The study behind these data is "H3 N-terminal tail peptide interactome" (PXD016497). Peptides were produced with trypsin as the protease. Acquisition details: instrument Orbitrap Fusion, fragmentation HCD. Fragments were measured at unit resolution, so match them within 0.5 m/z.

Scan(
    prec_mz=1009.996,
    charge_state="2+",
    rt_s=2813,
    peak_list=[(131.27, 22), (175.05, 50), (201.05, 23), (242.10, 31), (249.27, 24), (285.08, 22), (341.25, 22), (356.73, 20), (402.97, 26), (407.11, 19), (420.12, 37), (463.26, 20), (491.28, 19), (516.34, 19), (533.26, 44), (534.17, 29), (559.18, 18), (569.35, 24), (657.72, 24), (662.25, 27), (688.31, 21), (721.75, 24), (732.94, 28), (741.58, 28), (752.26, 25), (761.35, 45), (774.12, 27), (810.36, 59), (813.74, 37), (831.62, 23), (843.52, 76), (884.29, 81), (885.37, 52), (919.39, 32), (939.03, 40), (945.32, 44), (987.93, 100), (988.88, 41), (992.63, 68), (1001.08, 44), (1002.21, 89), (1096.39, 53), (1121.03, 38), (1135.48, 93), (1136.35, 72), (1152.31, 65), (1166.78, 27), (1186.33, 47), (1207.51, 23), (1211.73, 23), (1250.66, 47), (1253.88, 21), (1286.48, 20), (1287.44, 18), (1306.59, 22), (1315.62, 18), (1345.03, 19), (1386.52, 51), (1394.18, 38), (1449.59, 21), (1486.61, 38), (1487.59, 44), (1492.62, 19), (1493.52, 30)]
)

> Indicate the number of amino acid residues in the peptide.
Number of residues: 17.

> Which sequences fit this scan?
LQRELEDATETAEIMNR 99%

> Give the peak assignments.
175.05 [y1]; 242.10 [b2]; 420.12 [y3]; 533.26 [y4]; 559.18 [y10-H2O^2]; 662.25 [y5]; 752.26 [b6-NH3]; 884.29 [b7]; 885.37 [b7+i]; 1001.08 [prec-H2O^2]; 1135.48 [y10]; 1136.35 [y10+i]; 1250.66 [y11]; 1286.48 [b11]; 1287.44 [b11+i]; 1486.61 [b13]; 1487.59 [b13+i]; 1492.62 [y13]

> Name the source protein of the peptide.
Myosin-9 (myh9.L, O93522), residues 1896 to 1912 (not unique: other genes encoding it, 1).

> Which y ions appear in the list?
y1, y3, y4, y5, y10, y11 and y13.

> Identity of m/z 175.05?
At m/z 175.05: y1, corresponding to the last residue (R), charge 1+.